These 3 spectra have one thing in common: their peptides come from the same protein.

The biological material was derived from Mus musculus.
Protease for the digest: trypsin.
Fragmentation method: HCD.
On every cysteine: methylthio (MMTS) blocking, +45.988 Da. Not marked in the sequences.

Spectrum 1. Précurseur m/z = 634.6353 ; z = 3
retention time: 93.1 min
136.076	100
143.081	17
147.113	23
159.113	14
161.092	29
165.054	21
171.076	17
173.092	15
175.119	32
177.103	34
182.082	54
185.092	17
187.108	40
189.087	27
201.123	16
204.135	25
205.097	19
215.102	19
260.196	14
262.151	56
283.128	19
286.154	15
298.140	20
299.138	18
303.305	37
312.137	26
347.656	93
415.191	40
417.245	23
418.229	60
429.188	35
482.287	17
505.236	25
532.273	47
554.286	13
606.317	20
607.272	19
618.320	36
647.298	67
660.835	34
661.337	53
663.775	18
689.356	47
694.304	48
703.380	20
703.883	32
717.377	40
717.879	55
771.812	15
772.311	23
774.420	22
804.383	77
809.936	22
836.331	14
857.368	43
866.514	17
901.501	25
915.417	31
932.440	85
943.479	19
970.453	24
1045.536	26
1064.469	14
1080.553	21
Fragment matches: 175.119 y1 +R, 262.151 y2 +S, 505.236 y4 +QD, 618.320 y5 +L, 689.356 y6 +A, 804.383 y7 +D, 932.440 y8 +Q, 1045.536 y9 +L, 312.137 b6²⁺, 694.304 b7 +A, 347.656 b7²⁺, 857.368 b8 +Y, 429.188 b8²⁺, 970.453 b9 +L, 607.272 b11²⁺ +QD, 915.417 y8-NH3, 136.076 imm(Y)
Likeliest peptide: HGGHSFAYLQDALQDSR
Certainty: 99%

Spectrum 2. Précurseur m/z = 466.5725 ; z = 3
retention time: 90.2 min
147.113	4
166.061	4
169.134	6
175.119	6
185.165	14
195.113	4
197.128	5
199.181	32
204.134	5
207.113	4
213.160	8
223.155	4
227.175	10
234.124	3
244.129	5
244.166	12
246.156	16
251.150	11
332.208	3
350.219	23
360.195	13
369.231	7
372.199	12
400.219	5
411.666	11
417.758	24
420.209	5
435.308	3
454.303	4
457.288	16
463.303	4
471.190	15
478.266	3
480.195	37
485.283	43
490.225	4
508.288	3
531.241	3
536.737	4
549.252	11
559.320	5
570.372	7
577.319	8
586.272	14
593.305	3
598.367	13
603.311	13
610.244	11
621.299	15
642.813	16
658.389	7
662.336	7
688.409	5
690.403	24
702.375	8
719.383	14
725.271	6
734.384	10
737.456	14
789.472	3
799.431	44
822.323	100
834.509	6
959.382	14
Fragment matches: 175.119 y1 +R, 246.156 y2 +A, 610.244 y5 +CQS, 725.271 y6 +D, 822.323 y7 +P, 411.666 y7²⁺, 959.382 y8 +H, 480.195 y8²⁺, 536.737 y9²⁺ +I, 586.272 y10²⁺ +V, 642.813 y11²⁺ +L, 227.175 b2 +LL, 471.190 y8-H2O²⁺, 199.181 a2, 350.219 int VIH, 463.303 int LVIH
Likeliest peptide: LLVIHPDCQSAR
Certainty: 99%
Looks chimeric with: RTFSELIESEGK/3 at m/z 465.91, with 147.113 y1, 204.134 y2, 420.209 y4, 549.252 y5, 621.299 b5, 662.336 y6, 734.384 b6

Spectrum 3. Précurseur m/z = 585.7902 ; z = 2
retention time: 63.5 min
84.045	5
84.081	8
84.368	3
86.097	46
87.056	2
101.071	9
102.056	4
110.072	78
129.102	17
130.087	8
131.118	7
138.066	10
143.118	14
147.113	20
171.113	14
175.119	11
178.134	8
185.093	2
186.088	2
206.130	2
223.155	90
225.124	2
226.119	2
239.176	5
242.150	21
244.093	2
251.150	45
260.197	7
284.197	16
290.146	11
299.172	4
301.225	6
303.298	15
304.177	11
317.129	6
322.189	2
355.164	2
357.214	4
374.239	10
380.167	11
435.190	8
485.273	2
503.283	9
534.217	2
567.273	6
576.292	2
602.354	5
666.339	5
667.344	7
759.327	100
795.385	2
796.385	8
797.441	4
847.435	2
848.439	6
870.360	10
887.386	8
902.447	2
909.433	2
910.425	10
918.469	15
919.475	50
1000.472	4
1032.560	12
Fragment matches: 175.119 y1 +R, 290.146 y2 +D, 534.217 y4 +ED, 759.327 y6 +PQ, 380.167 y6²⁺, 887.386 y7 +Q, 1000.472 y8 +L, 171.113 b2 +GL, 284.197 b3 +L, 870.360 y7-NH3, 435.190 y7-H2O²⁺, 143.118 a2, 355.164 int PQE, 84.045 imm(E-H2O), 86.097 imm(L/I), 101.071 imm(Q), 102.056 imm(E)
Likeliest peptide: GLLQPQEDDR
Certainty: 99%
Looks chimeric with: HIANMVENLK/2 at m/z 584.81, with 147.113 y1, 251.150 b2, 260.197 y2, 322.189 b3, 374.239 y3, 503.283 y4, 567.273 b5, 602.354 y5, 666.339 b6, 795.385 b7, 847.435 y7, 918.469 y8

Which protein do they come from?
E3 ubiquitin-protein ligase TRIM71 (Trim71, Q1PSW8).

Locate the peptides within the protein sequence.
HGGHSFAYLQDALQDSR (293-309), GLLQPQEDDR (436-445), LLVIHPDCQSAR (758-769).

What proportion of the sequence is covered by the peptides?
39 of 855 residues; coverage 5%.